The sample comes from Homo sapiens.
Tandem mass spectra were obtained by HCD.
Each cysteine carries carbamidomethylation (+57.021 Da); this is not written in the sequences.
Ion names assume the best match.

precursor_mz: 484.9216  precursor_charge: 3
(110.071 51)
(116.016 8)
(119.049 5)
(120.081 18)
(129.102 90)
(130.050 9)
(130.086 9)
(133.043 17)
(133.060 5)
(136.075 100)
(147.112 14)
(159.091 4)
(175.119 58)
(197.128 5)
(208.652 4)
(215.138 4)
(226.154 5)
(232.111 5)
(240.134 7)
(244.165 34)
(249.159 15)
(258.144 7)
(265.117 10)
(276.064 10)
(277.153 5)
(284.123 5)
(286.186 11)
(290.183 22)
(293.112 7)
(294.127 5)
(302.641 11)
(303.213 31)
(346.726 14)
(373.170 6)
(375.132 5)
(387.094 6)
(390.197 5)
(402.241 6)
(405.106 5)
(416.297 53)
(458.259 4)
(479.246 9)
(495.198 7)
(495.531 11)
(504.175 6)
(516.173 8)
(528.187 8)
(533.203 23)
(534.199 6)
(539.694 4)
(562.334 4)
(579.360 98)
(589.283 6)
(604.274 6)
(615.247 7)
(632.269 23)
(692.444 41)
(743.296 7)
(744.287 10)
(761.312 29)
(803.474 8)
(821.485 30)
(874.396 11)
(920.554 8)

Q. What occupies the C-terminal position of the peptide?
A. It is arginine (R).

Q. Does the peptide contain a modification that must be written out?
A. None.

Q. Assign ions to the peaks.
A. 175.119 = y1 +R, 303.213 = y2 +K, 416.297 = y3 +I, 208.652 = y3²⁺, 579.360 = y4 +Y, 290.183 = y4²⁺, 692.444 = y5 +I, 346.726 = y5²⁺, 821.485 = y6 +E, 920.554 = y7 +V, 258.144 = b2 +KE, 373.170 = b3 +D, 533.203 = b4 +C, 632.269 = b5 +V, 761.312 = b6 +E, 874.396 = b7 +I, 286.186 = y2-NH3, 562.334 = y4-NH3, 803.474 = y6-H2O, 402.241 = y6-H2O²⁺, 240.134 = b2-H2O, 516.173 = b4-NH3, 615.247 = b5-NH3, 743.296 = b6-H2O, 744.287 = b6-NH3, 604.274 = a5, 479.246 = precursor-NH3³⁺, 249.159 = int(IY-CO), 276.064 = int(DC), 277.153 = int(IY), 375.132 = int(DCV), 387.094 = int(EDC-H2O), 405.106 = int(EDC), 504.175 = int(EDCV), 133.043 = immonium C(cam), 136.075 = immonium Y

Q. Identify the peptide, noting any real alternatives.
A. KEDCVEIYIKR
Confidence: very high

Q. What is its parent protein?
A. L-selectin (SELL, P14151), residues 125 to 135.

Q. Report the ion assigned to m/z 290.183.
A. The ion observed at m/z 290.183 is y4²⁺. It represents the last 4 residues (YIKR), charge 2+.

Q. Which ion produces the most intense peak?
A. The annotation at m/z 136.075 is immonium Y, which stands for the immonium ion of tyrosine.

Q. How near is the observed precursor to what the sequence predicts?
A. Error -0.9 ppm vs. calculated m/z 484.9220.